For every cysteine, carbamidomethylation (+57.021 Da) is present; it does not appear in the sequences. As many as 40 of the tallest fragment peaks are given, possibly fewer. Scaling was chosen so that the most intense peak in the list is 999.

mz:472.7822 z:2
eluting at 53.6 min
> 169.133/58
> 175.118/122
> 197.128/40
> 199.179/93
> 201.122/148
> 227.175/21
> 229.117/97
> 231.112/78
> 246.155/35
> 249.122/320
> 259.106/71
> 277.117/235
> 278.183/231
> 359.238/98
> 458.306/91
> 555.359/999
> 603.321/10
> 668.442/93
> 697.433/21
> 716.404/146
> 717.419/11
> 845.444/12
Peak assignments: 175.118 (y1 +R), 246.155 (y2 +A), 359.238 (y3 +L), 458.306 (y4 +V), 555.359 (y5 +P), 278.183 (y5²⁺), 668.442 (y6 +I), 277.117 (b2 +EF), 259.106 (b2-H2O), 249.122 (a2), 169.133 (PV-CO internal), 197.128 (PV internal)
Peptide call: EFIPVLAR
ID confidence: low, 50%
Competing matches: EFLPVLAR [low, 50%]
Mass alone cannot separate the I and L versions.

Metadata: Cleavage enzyme: trypsin. Measurements were performed with Q Exactive as the instrument.